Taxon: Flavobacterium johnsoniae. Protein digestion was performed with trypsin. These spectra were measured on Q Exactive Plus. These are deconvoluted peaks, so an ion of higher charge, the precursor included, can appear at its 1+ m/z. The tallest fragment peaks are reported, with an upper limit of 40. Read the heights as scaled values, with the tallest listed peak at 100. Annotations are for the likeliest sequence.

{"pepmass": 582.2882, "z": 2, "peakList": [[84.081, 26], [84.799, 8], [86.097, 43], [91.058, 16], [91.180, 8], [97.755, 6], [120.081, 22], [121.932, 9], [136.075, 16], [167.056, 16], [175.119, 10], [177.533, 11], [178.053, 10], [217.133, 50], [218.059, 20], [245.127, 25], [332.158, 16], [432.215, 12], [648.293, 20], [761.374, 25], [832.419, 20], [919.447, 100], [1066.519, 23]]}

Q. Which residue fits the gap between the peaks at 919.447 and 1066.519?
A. A residue mass of 147.068, that of phenylalanine (F), matches the observed gap of 147.072.

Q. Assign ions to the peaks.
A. 175.12 -> y1, 432.22 -> y4, 648.29 -> y6, 761.37 -> y7, 832.42 -> y8, 919.45 -> y9, 1066.52 -> y10, 245.13 -> b2, 332.16 -> b3, 217.13 -> a2, 86.10 -> imm L/I, 120.08 -> imm F

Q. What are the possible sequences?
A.
1) PFSAITDAEGR (99%)

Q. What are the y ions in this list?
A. y1, y4, y6, y7, y8, y9 and y10.

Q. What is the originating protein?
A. SusC/RagA family TonB-linked outer membrane protein (BKM63_18920, A0A1J7BQE2), residues 48 to 58; the same sequence is also encoded elsewhere (other genes: 1).